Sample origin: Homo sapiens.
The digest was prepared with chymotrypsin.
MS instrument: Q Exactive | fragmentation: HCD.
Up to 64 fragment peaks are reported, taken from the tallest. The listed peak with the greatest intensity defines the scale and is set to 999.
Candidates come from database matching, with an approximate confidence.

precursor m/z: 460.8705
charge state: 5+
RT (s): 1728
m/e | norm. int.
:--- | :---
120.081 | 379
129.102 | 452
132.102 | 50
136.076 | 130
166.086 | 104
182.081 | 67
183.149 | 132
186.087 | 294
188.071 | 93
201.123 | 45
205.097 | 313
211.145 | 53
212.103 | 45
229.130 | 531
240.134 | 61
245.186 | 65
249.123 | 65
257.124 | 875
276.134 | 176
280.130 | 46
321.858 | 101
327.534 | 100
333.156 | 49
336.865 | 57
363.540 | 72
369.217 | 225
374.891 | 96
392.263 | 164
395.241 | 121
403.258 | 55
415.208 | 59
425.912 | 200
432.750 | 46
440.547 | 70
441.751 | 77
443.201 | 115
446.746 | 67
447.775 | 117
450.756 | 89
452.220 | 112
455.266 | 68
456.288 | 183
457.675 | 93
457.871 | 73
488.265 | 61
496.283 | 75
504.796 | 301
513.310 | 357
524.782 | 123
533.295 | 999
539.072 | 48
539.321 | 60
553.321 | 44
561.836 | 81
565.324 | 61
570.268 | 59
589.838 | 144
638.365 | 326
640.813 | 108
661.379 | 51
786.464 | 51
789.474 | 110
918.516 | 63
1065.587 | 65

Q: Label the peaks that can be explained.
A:
166.09	y1
280.13	y2
661.38	y5
789.47	y6
395.24	y6^2+
918.52	y7
1065.59	y8
533.30	y8^2+
589.84	y9^2+
638.37	y10^2+
425.91	y10^3+
456.29	b8^2+
513.31	b9^2+
561.84	b10^2+
374.89	b10^3+
450.76	y7-H2O^2+
524.78	y8-NH3^2+
240.13	b2-NH3
120.08	b2-H2O^2+
447.78	b8-NH3^2+
504.80	b9-NH3^2+
553.32	b10-NH3^2+
183.15	internal PL-CO
211.15	internal PL
212.10	internal NP

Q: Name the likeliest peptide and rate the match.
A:
- KQEAKKVVNPLFEKRPKNF | almost certain, 99%

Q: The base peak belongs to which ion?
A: That's y8^2+ at m/z 533.295, in other words the last 8 residues (FEKRPKNF), charge 2+.

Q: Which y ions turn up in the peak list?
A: y1, y2, y5, y6, y7, y8, y9 and y10.

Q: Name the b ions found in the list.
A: b8, b9 and b10.